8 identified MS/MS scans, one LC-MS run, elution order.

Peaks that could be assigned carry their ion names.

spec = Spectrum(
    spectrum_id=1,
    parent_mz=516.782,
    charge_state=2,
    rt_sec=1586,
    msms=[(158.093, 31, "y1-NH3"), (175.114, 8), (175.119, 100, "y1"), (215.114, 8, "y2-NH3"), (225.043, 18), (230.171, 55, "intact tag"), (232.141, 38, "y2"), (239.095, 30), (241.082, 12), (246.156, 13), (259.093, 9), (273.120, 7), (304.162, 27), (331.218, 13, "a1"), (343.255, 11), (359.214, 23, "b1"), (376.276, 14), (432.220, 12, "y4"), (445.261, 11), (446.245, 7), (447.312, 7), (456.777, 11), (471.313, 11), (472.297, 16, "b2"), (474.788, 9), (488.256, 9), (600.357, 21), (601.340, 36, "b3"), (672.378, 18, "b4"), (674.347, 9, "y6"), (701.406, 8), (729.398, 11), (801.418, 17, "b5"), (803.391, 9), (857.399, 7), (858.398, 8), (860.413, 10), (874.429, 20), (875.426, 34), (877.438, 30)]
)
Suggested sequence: [TMT6plex]-ELEAEGR
Match confidence: 99%
Modifications: a TMT 6/10/11-plex tag on the N-terminus | Theoretical neutral mass: 1031.5450 Da

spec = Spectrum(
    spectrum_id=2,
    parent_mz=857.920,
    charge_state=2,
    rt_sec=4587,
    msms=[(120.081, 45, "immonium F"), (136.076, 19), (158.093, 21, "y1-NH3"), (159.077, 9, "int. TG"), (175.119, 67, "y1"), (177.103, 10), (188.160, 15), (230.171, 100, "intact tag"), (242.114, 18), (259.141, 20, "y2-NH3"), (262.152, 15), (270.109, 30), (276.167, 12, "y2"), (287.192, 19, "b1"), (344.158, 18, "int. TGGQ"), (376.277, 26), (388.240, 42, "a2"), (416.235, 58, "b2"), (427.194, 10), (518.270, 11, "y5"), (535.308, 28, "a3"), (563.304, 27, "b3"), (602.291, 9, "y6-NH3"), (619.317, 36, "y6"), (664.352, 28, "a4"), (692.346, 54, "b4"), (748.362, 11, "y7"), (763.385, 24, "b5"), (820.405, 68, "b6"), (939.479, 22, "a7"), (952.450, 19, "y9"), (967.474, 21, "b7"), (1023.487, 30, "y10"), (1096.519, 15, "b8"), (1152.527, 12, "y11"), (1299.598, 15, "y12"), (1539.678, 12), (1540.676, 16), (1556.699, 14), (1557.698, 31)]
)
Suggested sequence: [TMT6plex]-GEFEAGFETGGQTR
Match confidence: 99%
Modifications: a TMT 6/10/11-plex tag on the N-terminus | Theoretical neutral mass: 1713.8161 Da

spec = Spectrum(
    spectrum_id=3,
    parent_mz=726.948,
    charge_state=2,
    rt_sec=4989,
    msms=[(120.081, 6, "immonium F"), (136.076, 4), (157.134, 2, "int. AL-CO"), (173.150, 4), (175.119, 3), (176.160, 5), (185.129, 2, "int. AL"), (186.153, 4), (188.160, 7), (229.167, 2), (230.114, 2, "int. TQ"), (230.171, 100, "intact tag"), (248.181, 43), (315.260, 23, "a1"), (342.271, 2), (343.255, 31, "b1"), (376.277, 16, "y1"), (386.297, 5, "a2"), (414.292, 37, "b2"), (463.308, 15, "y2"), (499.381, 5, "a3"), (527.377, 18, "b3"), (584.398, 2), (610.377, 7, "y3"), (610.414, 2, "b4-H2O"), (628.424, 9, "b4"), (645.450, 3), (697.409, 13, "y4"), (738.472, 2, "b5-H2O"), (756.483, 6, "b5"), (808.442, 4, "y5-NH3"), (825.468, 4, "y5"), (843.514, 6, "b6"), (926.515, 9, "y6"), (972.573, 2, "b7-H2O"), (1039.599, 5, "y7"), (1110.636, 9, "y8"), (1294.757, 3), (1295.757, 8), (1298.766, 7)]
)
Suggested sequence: [TMT6plex]-IALTQSFSK[TMT6plex]
Match confidence: 99%
Modifications: a TMT 6/10/11-plex tag on the N-terminus and a TMT 6/10/11-plex tag on K9 | Theoretical neutral mass: 1451.8754 Da

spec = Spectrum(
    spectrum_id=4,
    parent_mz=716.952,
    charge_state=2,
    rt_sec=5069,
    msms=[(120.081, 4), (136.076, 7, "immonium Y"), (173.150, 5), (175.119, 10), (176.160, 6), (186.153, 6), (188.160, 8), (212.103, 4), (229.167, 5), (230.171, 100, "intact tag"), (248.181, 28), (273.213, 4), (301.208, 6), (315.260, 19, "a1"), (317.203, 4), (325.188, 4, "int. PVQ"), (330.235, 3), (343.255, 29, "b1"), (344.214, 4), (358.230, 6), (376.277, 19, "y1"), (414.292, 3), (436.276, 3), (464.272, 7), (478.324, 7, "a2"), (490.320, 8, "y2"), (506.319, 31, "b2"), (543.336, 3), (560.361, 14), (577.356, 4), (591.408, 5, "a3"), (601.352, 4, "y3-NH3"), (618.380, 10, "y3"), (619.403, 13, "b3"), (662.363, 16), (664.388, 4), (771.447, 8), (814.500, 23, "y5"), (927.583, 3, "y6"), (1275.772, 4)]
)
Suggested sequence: [TMT6plex]-LYLPVQNK[TMT6plex]
Match confidence: 99%
Modifications: a TMT 6/10/11-plex tag on the N-terminus and a TMT 6/10/11-plex tag on K8 | Theoretical neutral mass: 1431.8855 Da

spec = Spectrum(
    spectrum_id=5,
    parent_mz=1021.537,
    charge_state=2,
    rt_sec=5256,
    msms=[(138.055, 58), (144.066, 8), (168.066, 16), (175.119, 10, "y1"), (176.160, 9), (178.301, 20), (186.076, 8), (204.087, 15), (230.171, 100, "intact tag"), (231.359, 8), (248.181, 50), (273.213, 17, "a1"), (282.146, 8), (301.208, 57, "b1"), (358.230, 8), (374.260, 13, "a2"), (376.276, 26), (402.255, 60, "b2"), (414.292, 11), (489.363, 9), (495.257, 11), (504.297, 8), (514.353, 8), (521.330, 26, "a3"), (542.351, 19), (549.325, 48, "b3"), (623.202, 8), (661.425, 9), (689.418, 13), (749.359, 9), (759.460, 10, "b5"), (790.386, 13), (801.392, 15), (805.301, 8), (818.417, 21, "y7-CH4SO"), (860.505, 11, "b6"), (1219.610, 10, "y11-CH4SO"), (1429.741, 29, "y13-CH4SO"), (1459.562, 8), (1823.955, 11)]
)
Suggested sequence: [TMT6plex]-ATFPLTNSVPM[Oxidation]TQSFR
Match confidence: 90%
Modifications: a TMT 6/10/11-plex tag on the N-terminus and oxidation on M11 | Theoretical neutral mass: 2041.0506 Da

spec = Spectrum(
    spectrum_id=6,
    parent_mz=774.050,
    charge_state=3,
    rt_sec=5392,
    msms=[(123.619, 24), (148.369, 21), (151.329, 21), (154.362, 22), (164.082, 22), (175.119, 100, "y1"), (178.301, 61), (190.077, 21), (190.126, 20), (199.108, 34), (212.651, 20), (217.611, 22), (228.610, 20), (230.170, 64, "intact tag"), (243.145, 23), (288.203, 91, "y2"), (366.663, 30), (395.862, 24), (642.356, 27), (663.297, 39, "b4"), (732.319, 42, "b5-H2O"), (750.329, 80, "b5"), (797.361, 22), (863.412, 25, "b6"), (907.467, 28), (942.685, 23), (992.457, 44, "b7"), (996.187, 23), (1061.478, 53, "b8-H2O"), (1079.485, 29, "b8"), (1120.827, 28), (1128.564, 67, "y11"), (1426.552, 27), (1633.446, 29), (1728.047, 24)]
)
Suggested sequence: [TMT6plex]-AC[Carbamidomethyl]SDSLESIPAGQVASDDLR
Match confidence: 90%
Modifications: a TMT 6/10/11-plex tag on the N-terminus and carbamidomethylation on C2 | Theoretical neutral mass: 2319.1215 Da

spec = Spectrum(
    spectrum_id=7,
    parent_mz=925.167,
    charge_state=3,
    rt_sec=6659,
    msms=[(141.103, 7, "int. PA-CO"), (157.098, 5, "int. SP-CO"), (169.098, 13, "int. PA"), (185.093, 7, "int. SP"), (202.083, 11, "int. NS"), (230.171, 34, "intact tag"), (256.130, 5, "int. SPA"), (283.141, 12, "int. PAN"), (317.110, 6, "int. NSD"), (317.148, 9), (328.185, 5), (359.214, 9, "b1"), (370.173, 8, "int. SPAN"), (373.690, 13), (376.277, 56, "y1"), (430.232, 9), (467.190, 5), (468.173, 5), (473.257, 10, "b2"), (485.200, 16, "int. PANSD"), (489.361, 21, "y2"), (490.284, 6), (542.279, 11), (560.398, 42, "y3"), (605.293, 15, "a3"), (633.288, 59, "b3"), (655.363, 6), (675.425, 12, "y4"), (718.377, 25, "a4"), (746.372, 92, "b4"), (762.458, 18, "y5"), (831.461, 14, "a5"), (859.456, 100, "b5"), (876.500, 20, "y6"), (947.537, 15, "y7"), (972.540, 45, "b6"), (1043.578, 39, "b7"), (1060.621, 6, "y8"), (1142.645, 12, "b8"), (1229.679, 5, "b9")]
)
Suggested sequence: [TMT6plex]-ENC[Carbamidomethyl]LILAVSPANSDLANSDALK[TMT6plex]
Match confidence: 99%
Modifications: a TMT 6/10/11-plex tag on the N-terminus, carbamidomethylation on C3 and a TMT 6/10/11-plex tag on K22 | Theoretical neutral mass: 2772.4733 Da

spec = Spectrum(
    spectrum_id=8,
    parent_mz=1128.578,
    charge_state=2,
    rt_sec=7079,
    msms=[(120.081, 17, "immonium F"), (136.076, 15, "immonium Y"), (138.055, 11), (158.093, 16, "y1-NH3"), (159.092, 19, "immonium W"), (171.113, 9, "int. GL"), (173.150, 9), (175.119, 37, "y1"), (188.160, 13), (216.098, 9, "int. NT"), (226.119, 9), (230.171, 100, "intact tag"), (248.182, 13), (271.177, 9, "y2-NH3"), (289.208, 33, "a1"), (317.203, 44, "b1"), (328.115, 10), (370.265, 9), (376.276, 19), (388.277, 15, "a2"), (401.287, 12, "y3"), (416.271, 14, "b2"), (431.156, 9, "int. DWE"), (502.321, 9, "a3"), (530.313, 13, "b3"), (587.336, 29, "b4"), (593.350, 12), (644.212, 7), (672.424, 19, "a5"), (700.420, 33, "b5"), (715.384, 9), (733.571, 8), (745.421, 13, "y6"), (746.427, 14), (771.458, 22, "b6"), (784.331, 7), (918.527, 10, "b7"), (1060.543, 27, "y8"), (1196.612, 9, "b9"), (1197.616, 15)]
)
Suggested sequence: [TMT6plex]-SVNGLAFYDWENTELIR
Match confidence: 99%
Modifications: a TMT 6/10/11-plex tag on the N-terminus | Theoretical neutral mass: 2255.1425 Da

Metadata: Sample from Mus musculus. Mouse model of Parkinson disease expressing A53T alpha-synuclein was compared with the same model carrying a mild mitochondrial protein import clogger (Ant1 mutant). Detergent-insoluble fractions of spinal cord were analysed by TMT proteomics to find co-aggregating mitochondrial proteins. Sample details: material: spinal cord, Triton X-100 insoluble fraction; extract: 0.5% Triton X-100 insoluble fraction. The peptides result from digestion with trypsin. What were the spectra measured on? Orbitrap Fusion Lumos.